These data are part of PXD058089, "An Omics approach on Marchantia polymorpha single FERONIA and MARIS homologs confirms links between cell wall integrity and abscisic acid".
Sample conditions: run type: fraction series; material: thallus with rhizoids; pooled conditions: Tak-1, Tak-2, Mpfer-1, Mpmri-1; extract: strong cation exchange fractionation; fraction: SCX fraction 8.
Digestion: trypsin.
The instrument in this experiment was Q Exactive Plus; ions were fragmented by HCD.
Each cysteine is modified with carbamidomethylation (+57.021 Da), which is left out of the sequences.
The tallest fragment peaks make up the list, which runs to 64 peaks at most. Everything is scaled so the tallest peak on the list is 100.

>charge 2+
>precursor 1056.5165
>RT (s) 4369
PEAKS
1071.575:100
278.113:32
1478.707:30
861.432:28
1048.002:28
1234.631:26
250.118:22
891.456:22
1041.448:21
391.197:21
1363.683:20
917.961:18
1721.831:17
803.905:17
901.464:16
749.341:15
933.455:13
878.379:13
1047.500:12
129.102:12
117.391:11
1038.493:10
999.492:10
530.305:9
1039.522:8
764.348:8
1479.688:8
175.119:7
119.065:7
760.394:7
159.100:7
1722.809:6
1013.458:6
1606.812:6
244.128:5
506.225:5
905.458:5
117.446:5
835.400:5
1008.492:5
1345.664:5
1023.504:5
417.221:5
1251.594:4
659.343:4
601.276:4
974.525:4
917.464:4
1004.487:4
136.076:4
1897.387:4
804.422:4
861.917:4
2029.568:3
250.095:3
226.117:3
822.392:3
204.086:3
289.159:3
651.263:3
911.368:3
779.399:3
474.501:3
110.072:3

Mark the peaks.
136.076 Imm-Y, 175.119 y1, 244.128 int. DK, 250.118 a2, 278.113 b2, 289.159 y2, 391.197 b3, 417.221 y3, 506.225 b4, 530.305 y4, 659.343 y5, 749.341 b6, 760.394 y6, 803.905 y13(2+), 861.432 y7, 878.379 b7, 917.961 y15(2+), 974.525 y8, 999.492 y16(2+), 1013.458 a8, 1041.448 b8, 1047.500 prec-18(2+), 1048.002 prec-17(2+), 1071.575 y9, 1234.631 y10, 1251.594 b10, 1345.664 y11-18, 1363.683 y11, 1478.707 y12, 1606.812 y13, 1721.831 y14

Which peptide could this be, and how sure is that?
* NYIDKDEYPITTELQNR (prob. 99%)

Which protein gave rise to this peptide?
Glutamate decarboxylase (Mp_3g23860, A0AAF6B451), residues 86 to 102; the same sequence is also encoded elsewhere (other genes: 1).